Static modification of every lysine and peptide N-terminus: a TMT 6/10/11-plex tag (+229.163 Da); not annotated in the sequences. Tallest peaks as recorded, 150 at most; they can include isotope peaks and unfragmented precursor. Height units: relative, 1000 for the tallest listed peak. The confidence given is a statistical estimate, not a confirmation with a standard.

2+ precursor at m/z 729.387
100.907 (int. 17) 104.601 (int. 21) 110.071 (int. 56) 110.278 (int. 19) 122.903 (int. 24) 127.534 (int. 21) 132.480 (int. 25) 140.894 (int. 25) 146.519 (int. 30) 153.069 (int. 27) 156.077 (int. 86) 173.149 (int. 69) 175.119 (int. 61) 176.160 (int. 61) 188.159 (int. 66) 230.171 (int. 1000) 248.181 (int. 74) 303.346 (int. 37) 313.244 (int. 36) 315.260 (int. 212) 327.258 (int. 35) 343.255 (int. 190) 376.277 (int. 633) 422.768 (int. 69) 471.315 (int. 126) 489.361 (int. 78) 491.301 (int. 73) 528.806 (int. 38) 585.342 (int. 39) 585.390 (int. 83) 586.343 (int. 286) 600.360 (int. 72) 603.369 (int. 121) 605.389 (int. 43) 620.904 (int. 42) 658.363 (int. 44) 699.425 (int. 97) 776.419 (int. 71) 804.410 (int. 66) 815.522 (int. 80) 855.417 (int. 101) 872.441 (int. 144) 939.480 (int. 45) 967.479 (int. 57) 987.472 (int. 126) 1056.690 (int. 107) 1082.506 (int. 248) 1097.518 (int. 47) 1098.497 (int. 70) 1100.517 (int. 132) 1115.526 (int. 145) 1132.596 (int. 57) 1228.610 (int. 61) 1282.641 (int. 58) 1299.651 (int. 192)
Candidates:
  IQDW(+31.99)YDK (90%)
Matched intensity: 62%; Bonds covered: 6 of 6; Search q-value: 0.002; From protein: Keratin, type I cytoskeletal 9 (KRT9, P35527); Protein positions: 185-191; Organism: Homo sapiens; Neutral mass: 1456.759 Da; Residues the ladder does not order: none
Labelled peaks: 230.171 [tag ion], 315.260 [a1], 343.255 [b1], 376.277 [y1], 471.315 [b2], 491.301 [y2], 586.343 [b3], 776.419 [a4], 804.410 [b4], 855.417 [y4-NH3], 872.441 [y4], 939.480 [a5], 967.479 [b5], 987.472 [y5], 1082.506 [b6], 1097.518 [y6-H2O], 1098.497 [y6-NH3], 1115.526 [y6]

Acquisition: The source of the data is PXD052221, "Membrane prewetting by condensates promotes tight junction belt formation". Sample species: Canis lupus familiaris. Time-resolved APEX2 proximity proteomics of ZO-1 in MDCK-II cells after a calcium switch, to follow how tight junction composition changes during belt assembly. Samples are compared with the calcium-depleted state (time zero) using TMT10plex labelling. Conditions of this sample: strain: MDCK-II. The protease here was trypsin. Acquisition was done on Orbitrap Fusion Lumos.